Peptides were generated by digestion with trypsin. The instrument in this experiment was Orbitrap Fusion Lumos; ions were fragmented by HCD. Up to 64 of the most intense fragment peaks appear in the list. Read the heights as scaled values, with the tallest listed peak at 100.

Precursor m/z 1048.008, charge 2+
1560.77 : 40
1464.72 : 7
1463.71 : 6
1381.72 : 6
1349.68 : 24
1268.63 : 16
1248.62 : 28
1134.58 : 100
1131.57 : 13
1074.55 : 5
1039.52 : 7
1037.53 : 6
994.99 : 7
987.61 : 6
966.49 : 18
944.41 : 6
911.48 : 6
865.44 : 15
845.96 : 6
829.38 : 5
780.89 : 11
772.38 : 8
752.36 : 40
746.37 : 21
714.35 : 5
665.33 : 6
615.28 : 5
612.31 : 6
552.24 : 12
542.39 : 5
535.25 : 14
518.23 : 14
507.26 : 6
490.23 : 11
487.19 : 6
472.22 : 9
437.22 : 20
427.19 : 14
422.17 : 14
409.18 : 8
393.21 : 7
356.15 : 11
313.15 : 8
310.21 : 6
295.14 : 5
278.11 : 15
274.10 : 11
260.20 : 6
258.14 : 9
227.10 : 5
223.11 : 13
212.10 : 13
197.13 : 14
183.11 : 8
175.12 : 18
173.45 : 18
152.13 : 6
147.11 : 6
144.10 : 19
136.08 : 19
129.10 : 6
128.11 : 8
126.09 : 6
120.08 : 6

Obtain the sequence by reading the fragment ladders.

The precursor appears at m/z 1048.008 with charge 2+; its neutral mass is 2094.001 Da.

For the y series, read from the C-terminus and start from water plus a proton (19.018):
y1 175.12: +156.10 = R
y3 437.22: +262.10 = maybe D + F, or M + M; order not shown
y4 552.24: +115.02 = D
y5 665.33: +113.09 = L/I
y6 752.36: +87.03 = S
y7 865.44: +113.08 = L/I
y8 966.49: +101.05 = T
y9 1037.53: +71.04 = A
y10 1134.58: +97.05 = P
y11 1248.62: +114.04 = N
y12 1349.68: +101.06 = T
y13 1463.71: +114.03 = N
y14 1560.77: +97.06 = P
Intact peptide (MH+) less the final y ion: 534.24 = residues left unassigned

From a start of one proton (1.007), the b ions read from the N-terminal end:
b 258.14: +257.13 = maybe A + W, or E + K, or R + T; order not shown
b 535.25: +277.11 = maybe N + Y; order not shown

That gives [257.13][277.11]PNTNPATLSLD[262.10]R; these steps do not settle the rest. Read L as L or I.

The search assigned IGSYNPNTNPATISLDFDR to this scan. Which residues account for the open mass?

257.13 = IGS (calculated 257.138)
277.11 = YN (calculated 277.106)
262.10 = FD (calculated 262.095)
Whole peptide: calculated 2094.002 Da, measured 2094.001.

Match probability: 99%
Peak assignments:
120.08	F immonium
136.08	Y immonium
175.12	y(1)
212.10	NP internal
258.14	b(3)
278.11	YN internal
295.14	PNT-H2O internal
313.15	PNT internal
422.17	GSYN internal
427.19	NPNT internal
437.22	y(3)
507.26	a(5)
518.23	b(5)-NH3
535.25	b(5)
552.24	y(4)
615.28	b(6)-NH3
665.33	y(5)
752.36	y(6)
772.38	y(14)-NH3(2+)
780.89	y(14)(2+)
829.38	b(8)-H2O
865.44	y(7)
944.41	b(9)-NH3
966.49	y(8)
1037.53	y(9)
1134.58	y(10)
1248.62	y(11)
1349.68	y(12)
1463.71	y(13)
1464.72	y(13) M+1
1560.77	y(14)